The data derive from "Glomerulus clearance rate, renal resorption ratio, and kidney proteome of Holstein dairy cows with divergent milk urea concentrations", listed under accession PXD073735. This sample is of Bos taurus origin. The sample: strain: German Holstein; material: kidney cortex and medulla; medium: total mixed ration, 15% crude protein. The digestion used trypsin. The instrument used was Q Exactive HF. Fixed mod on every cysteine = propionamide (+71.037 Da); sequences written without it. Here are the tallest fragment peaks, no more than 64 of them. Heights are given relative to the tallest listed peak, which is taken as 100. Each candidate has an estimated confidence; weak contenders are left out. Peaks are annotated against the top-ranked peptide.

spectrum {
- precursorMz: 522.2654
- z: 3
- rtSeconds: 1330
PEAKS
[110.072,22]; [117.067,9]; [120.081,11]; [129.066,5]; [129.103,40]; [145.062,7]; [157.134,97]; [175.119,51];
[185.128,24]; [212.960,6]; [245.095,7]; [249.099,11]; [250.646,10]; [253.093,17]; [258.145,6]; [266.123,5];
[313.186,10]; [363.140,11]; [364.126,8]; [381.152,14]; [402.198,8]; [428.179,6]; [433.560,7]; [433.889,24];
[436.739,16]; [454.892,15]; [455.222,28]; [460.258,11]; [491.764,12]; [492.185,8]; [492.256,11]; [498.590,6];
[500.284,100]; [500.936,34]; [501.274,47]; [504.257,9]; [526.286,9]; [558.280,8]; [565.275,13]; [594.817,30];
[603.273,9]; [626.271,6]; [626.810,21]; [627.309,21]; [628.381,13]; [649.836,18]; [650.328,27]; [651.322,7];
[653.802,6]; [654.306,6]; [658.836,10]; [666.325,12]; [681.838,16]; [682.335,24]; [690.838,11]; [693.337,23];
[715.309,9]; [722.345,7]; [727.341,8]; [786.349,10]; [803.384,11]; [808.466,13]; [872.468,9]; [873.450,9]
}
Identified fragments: 175.119 y1 +R | 500.284 y4 +PLD | 250.646 y4++ | 628.381 y5 +K | 872.468 y7 +PM(ox) | 436.739 y7++ | 558.280 y9++ +DQ | 626.810 y10++ +H | 690.838 y11++ +Q | 498.590 y12+++ +I | 185.128 b2 +AI | 313.186 b3 +Q | 565.275 b5 +HD | 693.337 b6 +Q | 808.466 y7-CH4SO | 491.764 y8-H2O++ | 492.256 y8-NH3++ | 658.836 y11-CH4SO++ | 681.838 y11-H2O++ | 682.335 y11-NH3++ | 157.134 a2 | 500.936 prec-CH4SO+++ | 245.095 PM(ox) internal | 253.093 HD internal | 266.123 QH internal | 381.152 QHD internal | 110.072 imm H | 501.274 prec-CH4SO+++ 13C | 627.309 y10++ 13C
Possible peptides:
* AIQHDQPM(ox)KPLDR (98%)
Modifications: oxidation on M8
Molecular formula: C66H109N21O21S
Mass error: -5.4 ppm
Bond coverage: 9 of 12
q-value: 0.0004
Residues the ladder does not order: P7-M8, P10-D12